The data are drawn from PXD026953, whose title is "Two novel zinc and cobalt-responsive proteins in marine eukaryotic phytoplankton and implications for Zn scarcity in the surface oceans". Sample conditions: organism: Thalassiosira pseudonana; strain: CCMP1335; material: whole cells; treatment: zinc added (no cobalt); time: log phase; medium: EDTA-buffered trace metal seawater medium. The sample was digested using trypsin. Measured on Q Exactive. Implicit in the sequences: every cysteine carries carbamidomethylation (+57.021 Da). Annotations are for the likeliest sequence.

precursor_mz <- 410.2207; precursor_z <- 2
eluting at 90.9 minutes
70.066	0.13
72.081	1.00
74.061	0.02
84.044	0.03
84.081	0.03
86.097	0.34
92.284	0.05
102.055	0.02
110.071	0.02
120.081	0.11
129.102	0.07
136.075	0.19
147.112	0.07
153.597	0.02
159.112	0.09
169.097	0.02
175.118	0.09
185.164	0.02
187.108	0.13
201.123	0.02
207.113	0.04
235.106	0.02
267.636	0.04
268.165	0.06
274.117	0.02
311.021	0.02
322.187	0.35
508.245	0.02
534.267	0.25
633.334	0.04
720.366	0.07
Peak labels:
175.118	y1 +R
322.187	y2 +F
534.267	y4 +PD
267.636	y4^2+
633.334	y5 +V
720.366	y6 +S
187.108	b2 +VS
169.097	b2-18
268.165	b3-18
159.112	a2
70.066	imm P
72.081	imm V
120.081	imm F
Match: VSVPDFR (very high, 99%)
Precursor error: -2.2 ppm | Intensity explained: 70% | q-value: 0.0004 | Precursor neutral mass: 818.427 Da